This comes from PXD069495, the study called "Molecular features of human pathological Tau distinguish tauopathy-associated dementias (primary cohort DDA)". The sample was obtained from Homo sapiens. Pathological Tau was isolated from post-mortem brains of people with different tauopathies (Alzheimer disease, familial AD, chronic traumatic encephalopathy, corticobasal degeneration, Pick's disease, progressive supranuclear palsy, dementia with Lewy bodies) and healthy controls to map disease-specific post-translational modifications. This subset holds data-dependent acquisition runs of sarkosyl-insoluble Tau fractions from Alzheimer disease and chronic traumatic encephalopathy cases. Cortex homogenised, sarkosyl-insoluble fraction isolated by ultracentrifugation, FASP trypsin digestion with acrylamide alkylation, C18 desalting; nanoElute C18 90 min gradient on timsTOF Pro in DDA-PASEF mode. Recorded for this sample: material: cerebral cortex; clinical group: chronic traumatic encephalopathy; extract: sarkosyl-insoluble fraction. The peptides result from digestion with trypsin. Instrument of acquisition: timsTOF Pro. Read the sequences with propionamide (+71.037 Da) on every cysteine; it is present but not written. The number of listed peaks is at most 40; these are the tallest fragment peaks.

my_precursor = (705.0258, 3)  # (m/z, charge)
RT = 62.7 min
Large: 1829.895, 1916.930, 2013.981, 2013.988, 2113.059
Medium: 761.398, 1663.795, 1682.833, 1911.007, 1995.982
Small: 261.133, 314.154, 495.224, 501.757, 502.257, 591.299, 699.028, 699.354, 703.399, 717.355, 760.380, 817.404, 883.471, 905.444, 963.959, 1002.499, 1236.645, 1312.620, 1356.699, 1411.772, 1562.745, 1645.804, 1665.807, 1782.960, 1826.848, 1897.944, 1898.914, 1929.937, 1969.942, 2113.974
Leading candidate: VPSFYYRPTPSDCQLLR
Probability correct: 99%
Runners-up: n/a
Modifications: only the fixed ones
Monoisotopic mass: 2112.0462 Da
Precursor error: +4.4 ppm
Share of listed intensity explained: 77%
Bond coverage: 9 of 16
From protein: Arf-GAP with dual PH domain-containing protein 1 (ADAP1, O75689)
Residues: 89-105
Organism: Homo sapiens
Peak identities: int. PSFY = 495.22, y8^2+ = 501.76, y8^2+ iso1 = 502.26, parent-H2O^3+ = 699.03, parent-NH3^3+ = 699.35, y5 = 703.40, y12^2+ = 760.38, y7 = 905.44, y8 = 1002.50, y11 = 1356.70, y13-NH3 = 1665.81, y13 = 1682.83, y14 = 1829.90, y15-H2O = 1898.91, y15 = 1916.93, y16-H2O = 1995.98, y16 = 2013.99, parent = 2113.06